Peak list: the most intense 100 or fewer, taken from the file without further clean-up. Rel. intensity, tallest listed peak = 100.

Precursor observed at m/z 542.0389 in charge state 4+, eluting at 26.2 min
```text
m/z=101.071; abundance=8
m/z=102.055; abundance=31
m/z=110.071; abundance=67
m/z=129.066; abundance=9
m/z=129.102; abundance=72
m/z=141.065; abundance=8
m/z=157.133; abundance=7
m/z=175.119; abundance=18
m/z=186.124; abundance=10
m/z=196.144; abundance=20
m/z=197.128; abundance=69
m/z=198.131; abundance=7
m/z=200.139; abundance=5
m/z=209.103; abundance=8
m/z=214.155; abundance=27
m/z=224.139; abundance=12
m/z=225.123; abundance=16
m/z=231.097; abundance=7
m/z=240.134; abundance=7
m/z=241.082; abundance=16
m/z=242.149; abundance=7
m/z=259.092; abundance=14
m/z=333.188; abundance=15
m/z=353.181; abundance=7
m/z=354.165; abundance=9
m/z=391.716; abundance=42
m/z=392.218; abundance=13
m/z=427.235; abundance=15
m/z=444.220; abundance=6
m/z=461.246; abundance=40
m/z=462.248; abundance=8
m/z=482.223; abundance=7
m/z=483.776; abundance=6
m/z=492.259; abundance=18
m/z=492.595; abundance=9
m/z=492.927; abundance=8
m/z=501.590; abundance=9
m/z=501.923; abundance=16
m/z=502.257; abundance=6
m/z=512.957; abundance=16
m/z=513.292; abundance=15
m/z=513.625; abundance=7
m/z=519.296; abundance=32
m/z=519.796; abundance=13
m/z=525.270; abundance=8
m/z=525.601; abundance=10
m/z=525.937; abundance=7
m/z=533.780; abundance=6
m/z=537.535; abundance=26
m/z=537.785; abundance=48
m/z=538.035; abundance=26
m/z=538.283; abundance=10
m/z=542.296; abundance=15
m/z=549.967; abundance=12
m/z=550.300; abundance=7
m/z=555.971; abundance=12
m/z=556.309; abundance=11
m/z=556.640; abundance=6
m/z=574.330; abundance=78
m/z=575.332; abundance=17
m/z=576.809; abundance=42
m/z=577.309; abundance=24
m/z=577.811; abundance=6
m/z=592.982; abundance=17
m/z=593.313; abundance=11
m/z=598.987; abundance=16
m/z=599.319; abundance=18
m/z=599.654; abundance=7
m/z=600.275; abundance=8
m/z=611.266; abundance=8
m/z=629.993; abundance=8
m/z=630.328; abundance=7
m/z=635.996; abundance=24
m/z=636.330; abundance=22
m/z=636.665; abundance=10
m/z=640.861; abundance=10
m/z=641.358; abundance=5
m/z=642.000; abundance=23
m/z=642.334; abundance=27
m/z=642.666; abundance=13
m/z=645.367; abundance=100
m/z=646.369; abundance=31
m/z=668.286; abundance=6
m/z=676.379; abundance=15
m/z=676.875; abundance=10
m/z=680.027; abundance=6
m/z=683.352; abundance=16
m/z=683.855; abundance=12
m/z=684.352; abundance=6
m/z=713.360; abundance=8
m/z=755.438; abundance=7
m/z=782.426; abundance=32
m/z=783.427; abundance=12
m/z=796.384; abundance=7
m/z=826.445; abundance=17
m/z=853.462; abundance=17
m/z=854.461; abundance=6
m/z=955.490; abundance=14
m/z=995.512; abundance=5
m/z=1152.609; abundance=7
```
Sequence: QLEEEGKAKN[Deamidated]ALAHALQSAR - high
Modified residues: deamidation on N10
Formula: C91H153N29O32
Calculated monoisotopic mass: 2164.1236 Da
Mass error: +1.3 ppm
From protein: Myosin-6 (MYH6, P13533)
Protein positions: 1320-1339
Measured neutral mass: 2164.126 Da
Fragment matches:
| m/z | ion |
|---|---|
| 101.071 | a_1 |
| 102.055 | imm. E |
| 110.071 | imm. H |
| 175.119 | y_1 |
| 186.124 | int GK |
| 200.139 | int KA |
| 209.103 | int AH |
| 214.155 | a_2 |
| 224.139 | b_2-18 |
| 225.123 | b_2-17 |
| 231.097 | int EE-28 |
| 241.082 | int EE-18 |
| 242.149 | b_2 |
| 259.092 | int EE |
| 333.188 | y_3 |
| 353.181 | b_3-18 |
| 354.165 | b_3-17 |
| 391.716 | y_7^2 |
| 392.218 | y_7^2+i |
| 427.235 | y_8^2 |
| 444.220 | y_4-17 |
| 461.246 | y_4 |
| 462.248 | y_4+i |
| 482.223 | b_4-18 |
| 483.776 | y_9^2 |
| 512.957 | y_15^3 |
| 513.292 | y_15^3+i |
| 513.625 | y_15^3+2i |
| 519.296 | y_10^2 |
| 519.796 | y_10^2+i |
| 537.535 | precursor-18^4 |
| 537.785 | precursor-17^4 |
| 538.035 | precursor-17^4+i |
| 538.283 | precursor-17^4+2i |
| 555.971 | y_16^3 |
| 556.309 | y_16^3+i |
| 556.640 | y_16^3+2i |
| 574.330 | y_5 |
| 575.332 | y_5+i |
| 576.809 | y_11^2 |
| 577.309 | y_11^2+i |
| 577.811 | y_11^2+2i |
| 598.987 | y_17^3 |
| 599.319 | y_17^3+i |
| 599.654 | y_17^3+2i |
| 611.266 | b_5-18 |
| 640.861 | y_12^2 |
| 641.358 | y_12^2+i |
| 642.000 | y_18^3 |
| 642.334 | y_18^3+i |
| 642.666 | y_18^3+2i |
| 645.367 | y_6 |
| 646.369 | y_6+i |
| 668.286 | b_6-18 |
| 676.379 | y_13^2 |
| 676.875 | y_13^2+i |
| 683.352 | b_13-18^2 |
| 683.855 | b_13-18^2+i |
| 684.352 | b_13-18^2+2i |
| 782.426 | y_7 |
| 783.427 | y_7+i |
| 796.384 | b_7-18 |
| 853.462 | y_8 |
| 854.461 | y_8+i |
| 995.512 | b_9-18 |
| 1152.609 | y_11 |

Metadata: Organism(s): Homo sapiens. The sample: material: right atrium biopsy; clinical group: mitral valve regurgitation; fraction: 8. Cleaved with trypsin. Instrument: Q Exactive (fragmentation by HCD).